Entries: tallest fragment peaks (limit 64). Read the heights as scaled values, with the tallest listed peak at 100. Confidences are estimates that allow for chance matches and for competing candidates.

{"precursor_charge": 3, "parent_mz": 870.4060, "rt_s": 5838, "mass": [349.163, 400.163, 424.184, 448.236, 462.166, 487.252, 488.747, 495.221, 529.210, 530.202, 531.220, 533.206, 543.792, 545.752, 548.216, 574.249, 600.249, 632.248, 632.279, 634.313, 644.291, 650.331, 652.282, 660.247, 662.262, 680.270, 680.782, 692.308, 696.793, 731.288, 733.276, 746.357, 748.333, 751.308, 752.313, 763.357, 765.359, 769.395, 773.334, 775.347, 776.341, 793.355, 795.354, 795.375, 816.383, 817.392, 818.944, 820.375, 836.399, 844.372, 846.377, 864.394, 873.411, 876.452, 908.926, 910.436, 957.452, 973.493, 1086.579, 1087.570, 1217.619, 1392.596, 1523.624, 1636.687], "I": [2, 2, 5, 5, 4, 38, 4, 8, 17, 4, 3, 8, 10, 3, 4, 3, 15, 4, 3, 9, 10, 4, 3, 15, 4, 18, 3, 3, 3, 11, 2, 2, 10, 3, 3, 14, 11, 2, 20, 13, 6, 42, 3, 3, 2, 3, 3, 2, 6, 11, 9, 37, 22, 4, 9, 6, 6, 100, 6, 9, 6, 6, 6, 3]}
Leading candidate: C(+71.04)GETAFIAPQC(+71.04)EMIPIEWVC(+71.04)R [0.99]
Mods: propionamide on C1, propionamide on C11 and propionamide on C20; Chemical formula: C114H177N29O33S4; Mass error: +0.6 ppm; Intensity explained: 72%; Neutral mass: 2608.196 Da; Stretches of unproven order: C1-T4, P9-E12, C20-R21
Explained peaks: 349.163: y2; 400.163: int PQC(+71.04); 448.236: y3; 462.166: b4; 487.252: y7^2+; 529.210: int PQC(+71.04)E; 533.206: b5; 543.792: y8^2+; 634.313: y4; 660.247: int PQC(+71.04)EM; 662.262: b6-H2O; 680.270: b6; 763.357: y5; 765.359: a7; 773.334: int PQC(+71.04)EMI; 775.347: b7-H2O; 793.355: b7; 816.383: y12-NH3^2+; 836.399: a8; 846.377: b8-H2O; 864.394: b8; 873.411: y13^2+; 876.452: y6; 908.926: y14^2+; 973.493: y7; 1086.579: y8; 1217.619: y9; 1392.596: b12; 1523.624: b13

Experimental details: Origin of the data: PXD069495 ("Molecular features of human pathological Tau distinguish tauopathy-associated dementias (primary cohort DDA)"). Species of origin: Homo sapiens. The sample: material: cerebral cortex; clinical group: Alzheimer disease; extract: sarkosyl-insoluble fraction. For digestion, trypsin was used. Instrument | timsTOF Pro.